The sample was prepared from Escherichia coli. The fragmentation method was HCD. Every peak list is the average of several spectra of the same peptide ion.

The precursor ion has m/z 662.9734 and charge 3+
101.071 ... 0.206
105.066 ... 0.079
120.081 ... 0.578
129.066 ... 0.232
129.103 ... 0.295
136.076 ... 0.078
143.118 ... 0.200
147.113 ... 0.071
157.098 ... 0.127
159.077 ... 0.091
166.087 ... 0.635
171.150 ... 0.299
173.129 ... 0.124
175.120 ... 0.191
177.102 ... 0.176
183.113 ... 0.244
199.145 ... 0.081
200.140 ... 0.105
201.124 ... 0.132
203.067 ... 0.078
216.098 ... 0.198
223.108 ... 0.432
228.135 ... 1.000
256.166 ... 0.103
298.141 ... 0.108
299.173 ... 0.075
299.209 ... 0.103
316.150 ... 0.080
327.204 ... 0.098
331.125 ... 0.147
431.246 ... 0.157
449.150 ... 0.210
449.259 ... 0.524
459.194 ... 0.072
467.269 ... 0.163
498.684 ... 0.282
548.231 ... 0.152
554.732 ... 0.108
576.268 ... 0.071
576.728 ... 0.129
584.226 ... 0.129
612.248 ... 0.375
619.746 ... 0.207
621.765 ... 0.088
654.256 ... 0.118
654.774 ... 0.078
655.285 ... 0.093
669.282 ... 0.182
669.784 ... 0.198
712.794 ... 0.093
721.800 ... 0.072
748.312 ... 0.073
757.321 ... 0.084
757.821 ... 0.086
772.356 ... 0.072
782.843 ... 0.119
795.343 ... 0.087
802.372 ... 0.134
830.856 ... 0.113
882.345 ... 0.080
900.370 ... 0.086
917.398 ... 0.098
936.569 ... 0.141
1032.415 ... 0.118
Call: AGVVASQDQVDDLLDSLGF + a potassium ion in place of a proton (+37.956 Da) (site open)
Assignment confidence: very likely, 90%
Also possible: none in contention
Protein match: Protein phosphatase CheZ (cheZ, P0A9H9); Residues: 196-214
Peak assignments:
101.071 ... 0.206 = a2
105.066 ... 0.079 = ?
120.081 ... 0.578 = F immonium
129.066 ... 0.232 = b2
129.103 ... 0.295 = ?
136.076 ... 0.078 = ?
143.118 ... 0.200 = ?
147.113 ... 0.071 = ?
157.098 ... 0.127 = ?
159.077 ... 0.091 = ?
166.087 ... 0.635 = y1
171.150 ... 0.299 = ?
173.129 ... 0.124 = ?
175.120 ... 0.191 = ?
177.102 ... 0.176 = ?
183.113 ... 0.244 = ?
199.145 ... 0.081 = ?
200.140 ... 0.105 = a3
201.124 ... 0.132 = ?
203.067 ... 0.078 = ?
216.098 ... 0.198 = ?
223.108 ... 0.432 = y2
228.135 ... 1.000 = b3
256.166 ... 0.103 = int. GVV
298.141 ... 0.108 = ?
299.173 ... 0.075 = ?
299.209 ... 0.103 = a4
316.150 ... 0.080 = ?
327.204 ... 0.098 = b4
331.125 ... 0.147 = int. SQD
431.246 ... 0.157 = ?
449.150 ... 0.210 = ?
449.259 ... 0.524 = ?
459.194 ... 0.072 = ?
467.269 ... 0.163 = ?
498.684 ... 0.282 = ?
548.231 ... 0.152 = ?
554.732 ... 0.108 = ?
576.268 ... 0.071 = ?
576.728 ... 0.129 = ?
584.226 ... 0.129 = ?
612.248 ... 0.375 = ?
619.746 ... 0.207 = ?
621.765 ... 0.088 = ?
654.256 ... 0.118 = ?
654.774 ... 0.078 = ?
655.285 ... 0.093 = ?
669.282 ... 0.182 = ?
669.784 ... 0.198 = ?
712.794 ... 0.093 = ?
721.800 ... 0.072 = ?
748.312 ... 0.073 = ?
757.321 ... 0.084 = ?
757.821 ... 0.086 = ?
772.356 ... 0.072 = ?
782.843 ... 0.119 = ?
795.343 ... 0.087 = ?
802.372 ... 0.134 = y7
830.856 ... 0.113 = ?
882.345 ... 0.080 = ?
900.370 ... 0.086 = ?
917.398 ... 0.098 = y8
936.569 ... 0.141 = ?
1032.415 ... 0.118 = ?